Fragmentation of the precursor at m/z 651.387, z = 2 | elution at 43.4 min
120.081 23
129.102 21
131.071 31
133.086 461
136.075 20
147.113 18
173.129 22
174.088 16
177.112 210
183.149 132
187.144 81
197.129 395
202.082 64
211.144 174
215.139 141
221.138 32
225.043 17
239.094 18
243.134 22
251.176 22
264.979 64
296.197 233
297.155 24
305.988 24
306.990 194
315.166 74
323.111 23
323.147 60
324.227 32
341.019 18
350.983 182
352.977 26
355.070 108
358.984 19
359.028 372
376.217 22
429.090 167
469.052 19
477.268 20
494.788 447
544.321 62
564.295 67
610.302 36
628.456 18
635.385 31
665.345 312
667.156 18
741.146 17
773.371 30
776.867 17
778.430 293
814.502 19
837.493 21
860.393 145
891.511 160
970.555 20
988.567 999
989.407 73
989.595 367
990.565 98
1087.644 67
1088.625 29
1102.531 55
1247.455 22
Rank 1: ITVPLITSTTGAK [0.99]
Mods: none | Elemental formula: C58H104N14O19 | Share of listed intensity explained: 53% | Protein match: Tyrosine--tRNA ligase, mitochondrial (YARS2, Q9Y2Z4) | Position in protein: 269-281 | Organism: Homo sapiens | Precursor neutral mass: 1300.759 Da | Order not shown by the fragments: I1-T2, T10-A12
Fragment matches: 129.102 y1-18, 147.113 y1, 183.149 internal-PL-28, 187.144 a2, 197.129 b2-18, 211.144 internal-PL, 215.139 b2, 296.197 b3-18, 324.227 internal-PLI, 376.217 y4, 477.268 y5, 494.788 y10^2, 544.321 y11^2, 564.295 y6, 665.345 y7, 778.430 y8, 891.511 y9, 970.555 y10-18, 988.567 y10, 1087.644 y11

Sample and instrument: Organism of origin: Homo sapiens. Fragmentation used: HCD.